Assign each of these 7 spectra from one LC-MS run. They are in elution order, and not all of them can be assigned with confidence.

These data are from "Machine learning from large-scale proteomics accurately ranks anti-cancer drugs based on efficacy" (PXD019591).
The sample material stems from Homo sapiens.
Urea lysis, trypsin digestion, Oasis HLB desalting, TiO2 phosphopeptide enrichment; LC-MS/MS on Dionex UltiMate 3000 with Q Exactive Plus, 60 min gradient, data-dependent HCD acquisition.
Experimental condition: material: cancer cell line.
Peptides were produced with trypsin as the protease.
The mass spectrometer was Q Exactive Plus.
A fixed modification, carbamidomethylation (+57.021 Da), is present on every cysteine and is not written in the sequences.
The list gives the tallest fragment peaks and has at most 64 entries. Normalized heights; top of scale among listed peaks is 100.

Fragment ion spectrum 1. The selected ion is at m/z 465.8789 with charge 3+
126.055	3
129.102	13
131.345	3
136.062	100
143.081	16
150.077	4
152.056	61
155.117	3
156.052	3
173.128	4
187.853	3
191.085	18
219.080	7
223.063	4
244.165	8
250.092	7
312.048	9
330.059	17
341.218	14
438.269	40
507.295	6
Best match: LSMEDSKS(+79.97)PPPK, 70%; else LS(+79.97)MEDSKSPPPK, 10%; else LSMEDS(+79.97)KSPPPK, 10%
Peak assignments (first sequence): 244.165 -> y2 +PK | 341.218 -> y3 +P | 438.269 -> y4 +P | 129.102 -> y1-18 | 507.295 -> y5-98 | 173.128 -> a2

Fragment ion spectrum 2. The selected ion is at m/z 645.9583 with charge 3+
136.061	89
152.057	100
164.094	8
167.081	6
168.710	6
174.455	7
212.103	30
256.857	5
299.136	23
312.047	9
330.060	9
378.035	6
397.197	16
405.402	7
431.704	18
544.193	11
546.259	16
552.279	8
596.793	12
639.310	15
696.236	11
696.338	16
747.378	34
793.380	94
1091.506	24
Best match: AHS(+79.97)PASTLPNSPGSTFER, 85%
Modified residues: phosphorylation on S3 | Calculated monoisotopic mass: 1934.8524 Da | Intensity explained: 52% | Backbone bonds with an ion: 6 of 17
Peak assignments: 552.279 -> y4 | 639.310 -> y5 +S | 696.338 -> y6 +G | 793.380 -> y7 +P | 397.197 -> y7^2 | 1091.506 -> y10 +PNS | 546.259 -> y10^2 | 544.193 -> b5 | 431.704 -> y8-18^2 | 747.378 -> b8-98 | 212.103 -> int. PN | 299.136 -> int. PNS

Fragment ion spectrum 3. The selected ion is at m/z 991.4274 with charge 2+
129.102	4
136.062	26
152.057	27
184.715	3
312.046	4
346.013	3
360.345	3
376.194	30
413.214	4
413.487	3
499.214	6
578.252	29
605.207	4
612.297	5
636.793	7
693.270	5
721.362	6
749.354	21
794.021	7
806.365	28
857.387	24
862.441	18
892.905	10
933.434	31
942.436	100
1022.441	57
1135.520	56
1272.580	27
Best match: VASGS(+79.97)DLHLTDIDSDSNR, 50%; else VAS(+79.97)GSDLHLTDIDSDSNR, 50%
Peak assignments (first sequence): 376.194 -> y3 +SNR | 578.252 -> y5 +SD | 806.365 -> y7 +ID | 1022.441 -> y9 +TD | 1135.520 -> y10 +L | 1272.580 -> y11 +H | 636.793 -> y11^2 | 857.387 -> y16-98^2 | 892.905 -> y17-98^2 | 499.214 -> b6-98 | 612.297 -> b7-98 | 749.354 -> b8-98 | 862.441 -> b9-98 | 942.436 -> precursor-98^2

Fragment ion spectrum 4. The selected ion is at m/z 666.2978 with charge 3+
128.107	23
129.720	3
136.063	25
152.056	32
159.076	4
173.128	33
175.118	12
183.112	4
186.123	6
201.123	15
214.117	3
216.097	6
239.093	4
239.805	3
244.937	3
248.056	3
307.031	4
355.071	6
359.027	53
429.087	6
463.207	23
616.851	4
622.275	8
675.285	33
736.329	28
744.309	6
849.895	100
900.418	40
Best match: VTGGLLDRLDDS(+79.97)PDQCR, 99%
Modified residues: phosphorylation on S12 | Calculated monoisotopic mass: 1995.8721 Da | Intensity explained: 64% | Backbone bonds with an ion: 4 of 16
Peak assignments: 175.118 -> y1 +R | 463.207 -> y3 +QC | 675.285 -> y5 +PD | 201.123 -> b2 +VT | 744.309 -> y6-98 | 622.275 -> y10-98^2 | 736.329 -> y12-98^2 | 849.895 -> y15-98^2 | 900.418 -> y16-98^2 | 183.112 -> b2-18 | 173.128 -> a2 | 159.076 -> int. TG | 216.097 -> int. TGG

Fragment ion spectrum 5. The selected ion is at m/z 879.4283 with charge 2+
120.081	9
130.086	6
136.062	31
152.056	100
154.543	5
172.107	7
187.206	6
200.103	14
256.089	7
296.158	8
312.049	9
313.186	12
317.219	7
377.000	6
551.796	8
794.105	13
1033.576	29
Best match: QAISGTS(+79.97)PVASSFQGIK, 80%
Peak assignments: 317.219 -> y3 +GIK | 1033.576 -> y10 | 200.103 -> b2 +QA | 313.186 -> b3 +I | 130.086 -> y1-17 | 551.796 -> y11-98^2 | 296.158 -> b3-17 | 172.107 -> a2 | 120.081 -> immonium F

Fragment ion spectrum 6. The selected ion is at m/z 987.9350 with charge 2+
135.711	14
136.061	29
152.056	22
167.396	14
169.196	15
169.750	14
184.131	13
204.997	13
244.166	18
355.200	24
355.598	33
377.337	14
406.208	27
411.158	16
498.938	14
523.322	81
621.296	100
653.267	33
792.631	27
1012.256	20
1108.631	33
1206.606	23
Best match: SCSS(+79.97)PAVSAVSQLPLS(+79.97)PK, 40%; else S(+79.97)CSSPAVSAVSQLPLS(+79.97)PK, 10%; else SCS(+79.97)SPAVSAVSQLPLS(+79.97)PK, 10%
Peak assignments (first sequence): 244.166 -> y2 +PK | 411.158 -> y3 +S(+79.97) | 621.296 -> y5 +PL | 1206.606 -> y11 | 523.322 -> y5-98 | 1108.631 -> y11-98 | 355.200 -> int. PAVS

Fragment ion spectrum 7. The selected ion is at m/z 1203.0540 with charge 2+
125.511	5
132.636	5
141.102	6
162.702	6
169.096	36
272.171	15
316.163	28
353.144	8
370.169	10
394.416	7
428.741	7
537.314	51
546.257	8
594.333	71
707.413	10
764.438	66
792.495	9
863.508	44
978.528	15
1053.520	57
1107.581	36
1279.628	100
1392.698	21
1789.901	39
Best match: NSPAFLS(+79.97)TDLGDEDVGLGPPAPR, 70%; else NSPAFLST(+79.97)DLGDEDVGLGPPAPR, 25%
Peak assignments (first sequence): 272.171 -> y2 +PR | 537.314 -> y5 +PPA | 594.333 -> y6 +G | 707.413 -> y7 +L | 764.438 -> y8 +G | 863.508 -> y9 +V | 978.528 -> y10 +D | 1107.581 -> y11 +E | 1279.628 -> y13 +GD | 1392.698 -> y14 +L | 370.169 -> b4 | 1053.520 -> y21-98^2 | 353.144 -> b4-17 | 141.102 -> int. PA-28 | 169.096 -> int. PA | 316.163 -> int. PAF